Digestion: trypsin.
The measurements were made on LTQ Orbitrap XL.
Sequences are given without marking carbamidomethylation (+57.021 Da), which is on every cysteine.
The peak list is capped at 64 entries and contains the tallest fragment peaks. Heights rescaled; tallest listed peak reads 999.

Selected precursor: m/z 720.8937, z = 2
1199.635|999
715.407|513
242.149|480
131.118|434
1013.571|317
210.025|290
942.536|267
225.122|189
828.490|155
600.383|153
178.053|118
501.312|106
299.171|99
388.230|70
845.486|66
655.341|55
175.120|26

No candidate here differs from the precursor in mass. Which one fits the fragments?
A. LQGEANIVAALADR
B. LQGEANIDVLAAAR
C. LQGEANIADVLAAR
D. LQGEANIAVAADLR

B, peptide LQGEANIDVLAAAR. Count of matched b and y ions: 8 for A, 11 for B, 8 for C and 8 for D.

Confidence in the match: firm
Annotation:
175.120 → y1
225.122 → b2-NH3
242.149 → b2
299.171 → b3
388.230 → y4
501.312 → y5
600.383 → y6
655.341 → y13-H2O²⁺
715.407 → y7
828.490 → y8
942.536 → y9
1013.571 → y10
1199.635 → y12